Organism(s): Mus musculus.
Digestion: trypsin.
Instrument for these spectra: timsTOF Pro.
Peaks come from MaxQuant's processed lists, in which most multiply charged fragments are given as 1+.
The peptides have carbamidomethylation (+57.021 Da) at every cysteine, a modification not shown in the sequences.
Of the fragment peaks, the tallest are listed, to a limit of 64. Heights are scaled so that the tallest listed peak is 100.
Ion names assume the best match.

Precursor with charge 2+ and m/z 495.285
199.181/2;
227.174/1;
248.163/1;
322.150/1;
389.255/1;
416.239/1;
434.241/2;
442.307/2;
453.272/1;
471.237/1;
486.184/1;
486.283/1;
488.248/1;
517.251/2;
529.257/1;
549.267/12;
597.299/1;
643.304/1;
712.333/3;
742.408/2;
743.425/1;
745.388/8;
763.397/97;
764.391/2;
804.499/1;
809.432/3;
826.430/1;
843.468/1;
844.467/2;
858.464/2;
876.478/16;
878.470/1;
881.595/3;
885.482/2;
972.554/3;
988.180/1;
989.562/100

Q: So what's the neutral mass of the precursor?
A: Applying (m/z − 1.00728) × 2 yields 988.555 Da.

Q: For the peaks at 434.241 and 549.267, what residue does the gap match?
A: The interval measures 115.026 and matches aspartate (D), residue mass 115.027.

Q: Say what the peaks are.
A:
mz,ion
248.16,y2 +TK
434.24,y3 +W
549.27,y4 +D
763.40,y5 +K(+86.04)
876.48,y6 +I
227.17,b2 +LI
742.41,b5 +K(+86.04)DW
843.47,b6 +T
745.39,y5-18
858.46,y6-18
826.43,b6-17
199.18,a2
486.28,prec-18(2+)
989.56,prec

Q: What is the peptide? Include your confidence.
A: LIK(+86.04)DWTK
Conf.: 0.90
Alternative assignments: none